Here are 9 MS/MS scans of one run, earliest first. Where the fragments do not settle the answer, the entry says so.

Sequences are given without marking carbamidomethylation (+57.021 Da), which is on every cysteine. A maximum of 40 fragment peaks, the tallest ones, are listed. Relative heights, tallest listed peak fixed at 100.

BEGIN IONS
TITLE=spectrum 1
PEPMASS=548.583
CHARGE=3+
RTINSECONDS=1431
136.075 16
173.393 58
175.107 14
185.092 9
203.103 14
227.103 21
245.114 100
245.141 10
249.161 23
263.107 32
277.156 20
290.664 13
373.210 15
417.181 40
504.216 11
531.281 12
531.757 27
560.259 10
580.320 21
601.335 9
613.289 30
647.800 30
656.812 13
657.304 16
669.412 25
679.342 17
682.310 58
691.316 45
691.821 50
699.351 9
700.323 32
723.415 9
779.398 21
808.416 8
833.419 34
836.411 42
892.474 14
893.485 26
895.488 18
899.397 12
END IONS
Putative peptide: LYVDHAHPEYSSPE
Assignment confidence: confident, 99%
Calculated monoisotopic mass: 1642.7264 Da
Annotation: 136.075 is immonium Y; 185.092 is internal SP; 227.103 is y2-H2O; 245.114 is y2; 249.161 is a2; 277.156 is b2; 531.757 is b9++; 613.289 is b10++; 647.800 is b11-H2O++; 656.812 is b11++; 691.316 is b12-H2O++; 691.821 is b12-H2O++ M+1; 699.351 is b6; 700.323 is b12++; 808.416 is a7; 836.411 is b7

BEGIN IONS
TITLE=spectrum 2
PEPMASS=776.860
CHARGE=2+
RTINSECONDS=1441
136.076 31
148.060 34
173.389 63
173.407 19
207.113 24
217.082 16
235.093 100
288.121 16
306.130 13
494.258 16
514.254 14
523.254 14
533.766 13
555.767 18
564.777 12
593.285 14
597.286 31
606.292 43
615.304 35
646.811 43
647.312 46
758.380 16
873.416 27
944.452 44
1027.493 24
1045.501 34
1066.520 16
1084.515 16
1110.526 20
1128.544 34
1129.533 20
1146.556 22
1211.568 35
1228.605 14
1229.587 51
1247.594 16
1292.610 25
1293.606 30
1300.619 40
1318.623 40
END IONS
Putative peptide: YATTLAHDATTTASE
Assignment confidence: confident, 99%
Calculated monoisotopic mass: 1551.7053 Da
Annotation: 136.076 is immonium Y; 148.060 is y1; 207.113 is a2; 217.082 is y2-H2O; 235.093 is y2; 288.121 is y3-H2O; 306.130 is y3; 514.254 is b10-H2O++; 523.254 is b10++; 564.777 is b11-H2O++; 615.304 is b12-H2O++; 758.380 is b7; 873.416 is b8; 944.452 is b9; 1027.493 is b10-H2O; 1045.501 is b10; 1128.544 is b11-H2O; 1146.556 is b11; 1229.587 is b12-H2O; 1247.594 is b12; 1300.619 is b13-H2O; 1318.623 is b13

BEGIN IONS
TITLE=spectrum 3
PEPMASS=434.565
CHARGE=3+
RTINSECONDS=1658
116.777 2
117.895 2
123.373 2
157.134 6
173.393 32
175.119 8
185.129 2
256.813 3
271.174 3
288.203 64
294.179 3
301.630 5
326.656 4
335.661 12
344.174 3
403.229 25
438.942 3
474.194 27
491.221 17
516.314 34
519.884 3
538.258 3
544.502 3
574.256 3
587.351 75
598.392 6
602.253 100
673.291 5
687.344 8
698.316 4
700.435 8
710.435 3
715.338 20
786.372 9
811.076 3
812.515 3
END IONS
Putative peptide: SRN[Deamidated]DQIALDLR
Assignment confidence: fairly confident, 95%
Calculated monoisotopic mass: 1300.6735 Da
Annotation: 157.134 is internal IA-CO; 175.119 is y1; 185.129 is internal IA; 271.174 is y2-NH3; 288.203 is y2; 294.179 is y5++; 301.630 is b5++; 403.229 is y3; 474.194 is b4; 516.314 is y4; 574.256 is a5; 587.351 is y5; 602.253 is b5; 687.344 is a6; 698.316 is b6-NH3; 700.435 is y6; 715.338 is b6; 786.372 is b7

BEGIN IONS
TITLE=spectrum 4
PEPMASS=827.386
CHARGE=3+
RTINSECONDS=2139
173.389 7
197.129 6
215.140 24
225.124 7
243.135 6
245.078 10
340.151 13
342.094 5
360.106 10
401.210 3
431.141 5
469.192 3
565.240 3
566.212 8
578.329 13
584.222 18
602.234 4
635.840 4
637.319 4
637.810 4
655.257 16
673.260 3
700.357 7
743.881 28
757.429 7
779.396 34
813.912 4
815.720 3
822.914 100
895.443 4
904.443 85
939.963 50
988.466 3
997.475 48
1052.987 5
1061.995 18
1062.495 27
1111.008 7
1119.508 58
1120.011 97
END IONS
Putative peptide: ELDEDAYSASEDLGIN[Deamidated]LSRPER
Assignment confidence: fairly confident, 95%
Calculated monoisotopic mass: 2479.1351 Da
Annotation: 215.140 is a2; 225.124 is b2-H2O; 243.135 is b2; 245.078 is internal DE; 340.151 is b3-H2O; 342.094 is internal DED-H2O; 360.106 is internal DED; 401.210 is y3; 431.141 is internal DEDA; 469.192 is b4-H2O; 578.329 is y10++; 584.222 is b5-H2O; 602.234 is b5; 635.840 is y11++; 655.257 is b6-H2O; 673.260 is b6; 700.357 is y12++; 743.881 is y13++; 757.429 is y6; 779.396 is y14++; 813.912 is y15-H2O++; 822.914 is y15++; 895.443 is y16-H2O++; 904.443 is y16++; 939.963 is y17++; 988.466 is y18-H2O++; 997.475 is y18++; 1052.987 is y19-H2O++; 1061.995 is y19++; 1062.495 is y19++ M+1; 1111.008 is y20-NH3++; 1119.508 is y20++; 1120.011 is y20++ M+1

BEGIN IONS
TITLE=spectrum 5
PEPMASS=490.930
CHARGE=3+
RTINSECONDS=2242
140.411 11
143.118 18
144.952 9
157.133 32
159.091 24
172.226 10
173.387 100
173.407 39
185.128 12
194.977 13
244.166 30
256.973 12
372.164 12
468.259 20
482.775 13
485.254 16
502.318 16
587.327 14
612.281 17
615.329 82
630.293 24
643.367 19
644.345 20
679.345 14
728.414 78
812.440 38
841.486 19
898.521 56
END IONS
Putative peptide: LADSWGILFSHPK
Assignment confidence: confident, 99%
Calculated monoisotopic mass: 1469.7667 Da
Annotation: 157.133 is a2; 159.091 is immonium W; 185.128 is b2; 244.166 is y2; 468.259 is y4; 485.254 is prec-NH3+++; 612.281 is b6-H2O; 615.329 is y5; 630.293 is b6; 679.345 is y12++; 728.414 is y6; 841.486 is y7; 898.521 is y8

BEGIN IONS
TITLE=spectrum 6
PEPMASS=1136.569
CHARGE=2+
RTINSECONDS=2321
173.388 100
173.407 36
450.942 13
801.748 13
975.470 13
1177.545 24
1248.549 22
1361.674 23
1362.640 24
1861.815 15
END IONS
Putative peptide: VVVLANDAELASN[Deamidated]VEQESLDR
Assignment confidence: fairly confident, 85%
Calculated monoisotopic mass: 2271.1230 Da
Annotation: 975.470 is y8; 1177.545 is y10; 1248.549 is y11; 1361.674 is y12; 1861.815 is y17

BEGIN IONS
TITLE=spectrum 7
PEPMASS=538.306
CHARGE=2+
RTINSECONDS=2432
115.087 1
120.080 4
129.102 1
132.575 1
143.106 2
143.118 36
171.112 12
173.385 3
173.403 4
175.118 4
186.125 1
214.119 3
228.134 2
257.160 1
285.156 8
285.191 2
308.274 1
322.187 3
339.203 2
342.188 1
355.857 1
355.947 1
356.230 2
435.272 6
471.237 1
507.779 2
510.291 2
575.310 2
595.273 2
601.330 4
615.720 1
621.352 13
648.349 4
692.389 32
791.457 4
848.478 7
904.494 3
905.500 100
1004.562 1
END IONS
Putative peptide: AVGGVAWLFR
Assignment confidence: confident, 99%
Calculated monoisotopic mass: 1074.5974 Da
Annotation: 120.080 is immonium F; 143.118 is a2; 171.112 is b2; 175.118 is y1; 214.119 is internal VGG; 228.134 is b3; 257.160 is a4; 285.156 is b4; 322.187 is y2; 435.272 is y3; 621.352 is y4; 692.389 is y5; 791.457 is y6; 848.478 is y7; 905.500 is y8; 1004.562 is y9

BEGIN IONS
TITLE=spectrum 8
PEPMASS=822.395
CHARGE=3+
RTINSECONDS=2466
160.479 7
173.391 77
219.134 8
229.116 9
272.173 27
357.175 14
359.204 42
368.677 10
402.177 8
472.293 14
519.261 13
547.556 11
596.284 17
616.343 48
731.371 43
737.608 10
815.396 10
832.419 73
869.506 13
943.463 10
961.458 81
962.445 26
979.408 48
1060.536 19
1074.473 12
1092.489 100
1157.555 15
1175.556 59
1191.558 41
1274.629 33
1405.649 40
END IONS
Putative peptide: VGQ[Deamidated]ATDYDQIVVDVETDGSLSPR
Assignment confidence: leaning, 75%
Other possibilities: VGQATDYDQ[Deamidated]IVVDVETDGSLSPR, doubtful, 20%
Too few site-determining ions to place the modification firmly.
Annotation, assuming the first: 272.173 is y2; 357.175 is b4; 359.204 is y3; 472.293 is y4; 616.343 is y6; 731.371 is y7; 815.396 is y8-NH3; 832.419 is y8; 961.458 is y9; 979.408 is b9; 1060.536 is y10; 1074.473 is b10-H2O; 1092.489 is b10; 1157.555 is y11-H2O; 1175.556 is y11; 1191.558 is b11; 1274.629 is y12; 1405.649 is b13

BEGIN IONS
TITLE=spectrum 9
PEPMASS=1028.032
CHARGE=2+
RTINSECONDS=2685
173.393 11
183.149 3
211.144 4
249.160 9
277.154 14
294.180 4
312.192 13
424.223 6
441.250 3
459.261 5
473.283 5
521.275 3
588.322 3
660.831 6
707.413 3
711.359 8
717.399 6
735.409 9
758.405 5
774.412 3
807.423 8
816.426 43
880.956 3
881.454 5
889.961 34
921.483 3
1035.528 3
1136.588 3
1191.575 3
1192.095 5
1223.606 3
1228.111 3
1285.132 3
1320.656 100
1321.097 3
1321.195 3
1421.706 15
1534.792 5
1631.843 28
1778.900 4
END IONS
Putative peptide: YIFPLTPSTNFSVDNLAR
Assignment confidence: confident, 99%
Calculated monoisotopic mass: 2054.0473 Da
Annotation: 183.149 is internal PL-CO; 211.144 is internal PL; 249.160 is a2; 277.154 is b2; 294.180 is internal PLT-H2O; 312.192 is internal PLT; 424.223 is b3; 459.261 is internal FPLT; 473.283 is y4; 521.275 is b4; 660.831 is y12++; 707.413 is a6; 711.359 is y13++; 717.399 is b6-H2O; 735.409 is b6; 774.412 is y7; 807.423 is y15-H2O++; 816.426 is y15++; 880.956 is y16-H2O++; 881.454 is y16-NH3++; 889.961 is y16++; 921.483 is y8; 1035.528 is y9; 1223.606 is y11; 1320.656 is y12; 1421.706 is y13; 1534.792 is y14; 1631.843 is y15; 1778.900 is y16

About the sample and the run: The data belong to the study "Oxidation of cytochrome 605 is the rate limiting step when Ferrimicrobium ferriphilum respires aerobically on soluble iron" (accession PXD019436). The analysed material came from Ferrimicrobium acidiphilum DSM 19497. Sample details: run type: fraction series; strain: DSM 19497; material: cells; fraction: basic reverse phase fraction 05. Digested with trypsin. Tandem mass spectra were obtained on Orbitrap Fusion by means of HCD fragmentation.